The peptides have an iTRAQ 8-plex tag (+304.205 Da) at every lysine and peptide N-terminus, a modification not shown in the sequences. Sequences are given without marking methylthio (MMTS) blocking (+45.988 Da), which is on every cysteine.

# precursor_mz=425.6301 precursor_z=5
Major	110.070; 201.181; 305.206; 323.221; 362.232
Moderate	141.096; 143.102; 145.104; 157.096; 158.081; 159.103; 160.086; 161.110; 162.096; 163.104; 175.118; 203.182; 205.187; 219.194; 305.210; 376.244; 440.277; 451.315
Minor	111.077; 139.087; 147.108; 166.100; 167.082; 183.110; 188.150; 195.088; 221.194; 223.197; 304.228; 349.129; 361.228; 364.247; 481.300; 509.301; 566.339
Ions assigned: 451.315 -> y1 +K | 362.232 -> b1 +G | 509.301 -> b2 +F | 481.300 -> a2 | 110.070 -> H immonium | 305.210 -> whole tag
Top candidate: GFQVAPEHHNDHK
Match probability: 90%
Mods: only the fixed ones; Chemical formula: C80[13C]14H142N28[15N]2O26; Monoisotopic mass: 2123.1122 Da; Explained intensity: 29%; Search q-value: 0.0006; Protein: Cytoplasmic aconitate hydratase (ACO1, P21399); Protein positions: 401-413; Organism: Homo sapiens; Stretches of unproven order: Q3-H12

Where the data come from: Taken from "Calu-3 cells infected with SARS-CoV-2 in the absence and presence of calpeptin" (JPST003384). Organism(s): Homo sapiens. Sample conditions: strain: Calu-3; material: cells. The digest was prepared with trypsin. MS used: TripleTOF 5600.